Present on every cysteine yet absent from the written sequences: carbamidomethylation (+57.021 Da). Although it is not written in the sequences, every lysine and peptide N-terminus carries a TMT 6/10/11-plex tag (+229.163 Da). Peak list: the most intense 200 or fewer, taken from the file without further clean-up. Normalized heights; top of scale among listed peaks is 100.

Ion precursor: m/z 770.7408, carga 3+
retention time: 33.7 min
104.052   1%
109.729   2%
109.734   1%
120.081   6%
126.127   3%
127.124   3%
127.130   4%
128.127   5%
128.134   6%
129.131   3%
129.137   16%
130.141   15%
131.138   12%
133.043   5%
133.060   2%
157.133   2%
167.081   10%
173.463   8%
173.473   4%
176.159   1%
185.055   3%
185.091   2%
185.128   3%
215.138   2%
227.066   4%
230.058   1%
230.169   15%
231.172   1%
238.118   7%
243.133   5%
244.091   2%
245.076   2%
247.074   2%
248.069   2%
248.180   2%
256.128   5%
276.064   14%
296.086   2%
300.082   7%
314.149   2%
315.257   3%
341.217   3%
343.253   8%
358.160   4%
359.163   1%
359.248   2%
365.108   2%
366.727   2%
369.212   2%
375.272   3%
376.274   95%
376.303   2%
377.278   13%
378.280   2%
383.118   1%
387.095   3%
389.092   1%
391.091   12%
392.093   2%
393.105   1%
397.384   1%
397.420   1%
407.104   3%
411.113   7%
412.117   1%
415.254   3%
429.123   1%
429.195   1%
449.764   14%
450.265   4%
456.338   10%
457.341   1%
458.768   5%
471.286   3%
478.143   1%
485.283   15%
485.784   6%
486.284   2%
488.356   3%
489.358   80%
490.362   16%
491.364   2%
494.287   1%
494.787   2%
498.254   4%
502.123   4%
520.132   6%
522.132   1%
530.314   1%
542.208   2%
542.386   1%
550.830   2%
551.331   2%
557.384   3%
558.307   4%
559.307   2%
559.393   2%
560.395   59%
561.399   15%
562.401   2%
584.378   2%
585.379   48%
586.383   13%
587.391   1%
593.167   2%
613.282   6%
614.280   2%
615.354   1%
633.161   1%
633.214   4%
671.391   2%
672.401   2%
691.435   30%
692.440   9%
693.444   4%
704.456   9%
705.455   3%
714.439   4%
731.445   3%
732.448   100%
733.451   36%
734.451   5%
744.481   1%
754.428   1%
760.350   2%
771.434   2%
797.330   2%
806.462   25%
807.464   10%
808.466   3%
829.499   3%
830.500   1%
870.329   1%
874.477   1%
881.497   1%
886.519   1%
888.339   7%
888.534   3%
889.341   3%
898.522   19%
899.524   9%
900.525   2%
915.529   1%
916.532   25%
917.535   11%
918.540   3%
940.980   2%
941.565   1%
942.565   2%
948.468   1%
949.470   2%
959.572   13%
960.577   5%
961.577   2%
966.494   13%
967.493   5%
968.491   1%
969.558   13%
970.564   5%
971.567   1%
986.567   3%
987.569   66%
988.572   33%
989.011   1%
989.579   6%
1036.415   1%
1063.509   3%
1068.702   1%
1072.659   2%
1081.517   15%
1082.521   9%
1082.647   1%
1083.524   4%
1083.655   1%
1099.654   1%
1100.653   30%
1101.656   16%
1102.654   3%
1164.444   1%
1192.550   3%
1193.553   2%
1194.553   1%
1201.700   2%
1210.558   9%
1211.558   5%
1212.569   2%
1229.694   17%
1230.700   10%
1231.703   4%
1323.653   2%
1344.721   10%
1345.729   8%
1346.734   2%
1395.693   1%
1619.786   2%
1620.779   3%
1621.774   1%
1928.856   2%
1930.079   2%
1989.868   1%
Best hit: LLEFPSALEDCDMAIK [very strong, 99%]
Modified residues: only the fixed ones
Calculated mass: 2309.2053 Da
Error: -2.0 ppm
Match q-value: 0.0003
From protein: Putative heat shock protein (CTHT_0055270, G0SBY8)
Residues: 438-453
Taxon: Chaetomium thermophilum
Precursor neutral mass: 2309.201 Da
Order not shown by the fragments: none
Matched peaks: {"104.052": "immonium M", "120.081": "immonium F", "126.127": "reporter ion", "127.124": "reporter ion", "127.130": "reporter ion", "128.127": "reporter ion", "128.134": "reporter ion", "129.131": "reporter ion", "129.137": "reporter ion", "130.141": "reporter ion", "131.138": "reporter ion", "133.043": "immonium C(cam)", "157.133": "int(AL-CO)", "167.081": "int(PS-H2O)", "185.091": "int(PS)", "185.128": "int(AL)", "215.138": "int(LE-CO)", "227.066": "int(ED-H2O)", "230.169": "whole tag", "231.172": "whole tag 13C", "238.118": "int(PSA-H2O)", "243.133": "int(LE)", "245.076": "int(ED)", "247.074": "int(DM)", "248.069": "int(DC-CO)", "256.128": "int(PSA)", "276.064": "int(DC)", "315.257": "a1", "343.253": "b1", "358.160": "int(LED)", "359.163": "int(LED) 13C", "359.248": "y1-NH3", "369.212": "int(PSAL)", "376.274": "y1", "377.278": "y1 13C", "378.280": "y1 13C2", "391.091": "int(DCD)", "392.093": "int(DCD) 13C", "407.104": "int(CDM)", "429.195": "int(ALED)", "456.338": "b2", "457.341": "b2 13C", "478.143": "int(CDMA)", "489.358": "y2", "490.362": "y2 13C", "491.364": "y2 13C2", "498.254": "int(PSALE)", "520.132": "int(EDCD)", "522.132": "int(DCDM)", "542.386": "y3-H2O", "557.384": "a3", "560.395": "y3", "561.399": "y3 13C", "562.401": "y3 13C2", "585.379": "b3", "586.383": "b3 13C", "587.391": "b3 13C2", "613.282": "int(PSALED)", "614.280": "int(PSALED) 13C", "691.435": "y4", "692.440": "y4 13C", "693.444": "y4 13C2", "704.456": "a4", "705.455": "a4 13C", "714.439": "b4-H2O", "732.448": "b4", "733.451": "b4 13C", "734.451": "b4 13C2", "806.462": "y5", "807.464": "y5 13C", "808.466": "y5 13C2", "829.499": "b5", "830.500": "b5 13C", "888.534": "a6", "898.522": "b6-H2O", "899.524": "b6-H2O 13C", "900.525": "b6-H2O 13C2", "916.532": "b6", "917.535": "b6 13C", "918.540": "b6 13C2", "949.470": "y6-NH3", "959.572": "a7", "960.577": "a7 13C", "961.577": "a7 13C2", "966.494": "y6", "967.493": "y6 13C", "968.491": "y6 13C2", "969.558": "b7-H2O", "970.564": "b7-H2O 13C", "971.567": "b7-H2O 13C2", "987.569": "b7", "988.572": "b7 13C", "989.579": "b7 13C2", "1063.509": "y7-H2O", "1072.659": "a8", "1081.517": "y7", "1082.521": "y7 13C", "1082.647": "b8-H2O", "1083.524": "y7 13C2", "1083.655": "b8-H2O 13C", "1100.653": "b8", "1101.656": "b8 13C", "1102.654": "b8 13C2", "1192.550": "y8-H2O", "1193.553": "y8-H2O 13C", "1194.553": "y8-H2O 13C2", "1201.700": "a9", "1210.558": "y8", "1211.558": "y8 13C", "1212.569": "y8 13C2", "1229.694": "b9", "1230.700": "b9 13C", "1231.703": "b9 13C2", "1323.653": "y9", "1344.721": "b10", "1345.729": "b10 13C", "1346.734": "b10 13C2", "1619.786": "b12", "1620.779": "b12 13C", "1621.774": "b12 13C2"}

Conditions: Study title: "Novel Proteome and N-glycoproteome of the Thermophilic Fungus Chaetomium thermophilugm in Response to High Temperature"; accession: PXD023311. Sample from Thermochaetoides thermophila. Protease for the digest: trypsin. Acquisition details: instrument Q Exactive Plus, fragmentation HCD.